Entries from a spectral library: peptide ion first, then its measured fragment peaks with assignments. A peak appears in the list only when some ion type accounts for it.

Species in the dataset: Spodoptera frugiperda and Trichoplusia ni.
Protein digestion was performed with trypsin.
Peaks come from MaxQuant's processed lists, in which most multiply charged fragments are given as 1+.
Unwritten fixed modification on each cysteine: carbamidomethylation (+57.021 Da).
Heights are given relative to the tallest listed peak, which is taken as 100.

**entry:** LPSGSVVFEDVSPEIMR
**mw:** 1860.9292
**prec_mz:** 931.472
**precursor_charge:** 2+
m/e;abundance;Annotation
120.081;8;F immonium
157.097;5;PS-CO internal
175.119;17;y1
183.149;17;a2
185.092;12;PS internal
211.144;15;b2
224.103;14;PSG-H2O internal
226.118;5;GSV-H2O internal
227.103;3;PE internal
232.093;3;SGS internal
242.114;13;PSG internal
244.129;4;GSV internal
298.176;6;b3
306.160;5;y2
329.146;22;PSGS internal
331.163;4;SGSV internal
340.186;4;PEI internal
355.199;8;b4
414.234;4;a5
419.243;10;y3
424.220;9;b5-H2O
428.215;23;PSGSV internal
442.232;10;b5
513.304;16;a6
523.289;11;b6-H2O
527.283;16;PSGSVV internal
541.299;10;b6
612.373;7;a7
628.313;8;y5-NH3
640.368;5;b7
645.340;22;y5
732.371;25;y6
831.439;46;y7
946.466;31;y8
1057.493;5;y9-H2O
1075.508;37;y9
1222.577;100;y10
1321.647;80;y11
1420.713;19;y12
1507.736;5;y13
1564.774;7;y14
1565.767;9;y14 isotope
1651.798;26;y15
1748.851;6;y16
$$$$
Conf.: near certain